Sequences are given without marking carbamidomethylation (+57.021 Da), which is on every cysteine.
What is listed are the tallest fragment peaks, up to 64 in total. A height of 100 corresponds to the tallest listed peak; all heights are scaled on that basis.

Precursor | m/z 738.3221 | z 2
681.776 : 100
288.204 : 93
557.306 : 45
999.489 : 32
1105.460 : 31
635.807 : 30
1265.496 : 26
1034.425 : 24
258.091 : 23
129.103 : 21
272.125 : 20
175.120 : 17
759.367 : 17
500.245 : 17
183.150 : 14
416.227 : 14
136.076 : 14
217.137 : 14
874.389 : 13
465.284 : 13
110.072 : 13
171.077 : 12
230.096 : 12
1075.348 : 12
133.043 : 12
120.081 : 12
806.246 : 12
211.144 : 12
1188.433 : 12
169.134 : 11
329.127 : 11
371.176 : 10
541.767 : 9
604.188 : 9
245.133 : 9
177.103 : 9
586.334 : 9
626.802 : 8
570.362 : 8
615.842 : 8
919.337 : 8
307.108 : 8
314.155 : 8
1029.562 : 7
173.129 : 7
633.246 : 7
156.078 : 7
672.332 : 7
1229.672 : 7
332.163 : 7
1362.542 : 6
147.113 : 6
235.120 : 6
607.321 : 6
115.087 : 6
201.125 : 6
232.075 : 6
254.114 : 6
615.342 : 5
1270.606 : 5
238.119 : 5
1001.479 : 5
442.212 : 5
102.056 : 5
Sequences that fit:
1. IPCACDSDGPDIR (prob. 99%)
Chemical formula: C58H94N18O23S2 | Calculated monoisotopic mass: 1474.6181 Da | Precursor mass error: +7.8 ppm | Backbone bonds with an ion: 10 of 12 | Measured neutral mass: 1474.630 Da | Order not fixed by the main ion series: G9-D11
Explained peaks: 133.04 = immonium C(cam), 175.12 = y1, 183.15 = a2, 211.14 = b2, 230.10 = PC-CO internal, 232.08 = CA internal, 258.09 = PC internal, 288.20 = y2, 329.13 = PCA internal, 371.18 = b3, 442.21 = b4, 557.31 = y5, 604.19 = PCACD internal, 633.25 = y11 2+, 672.33 = y6, 681.78 = y12 2+, 759.37 = y7, 874.39 = y8, 919.34 = b8, 1034.43 = y9, 1105.46 = y10, 1188.43 = b11, 1265.50 = y11, 1362.54 = y12

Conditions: Biological source: Nematostella vectensis. Sample details: material: whole polyps (3 females pooled); strain: North Carolina population; treatment: control (20 °C, normal conditions). Peptides were generated by digestion with trypsin. Fragmentation was carried out by HCD, with Q Exactive as the instrument.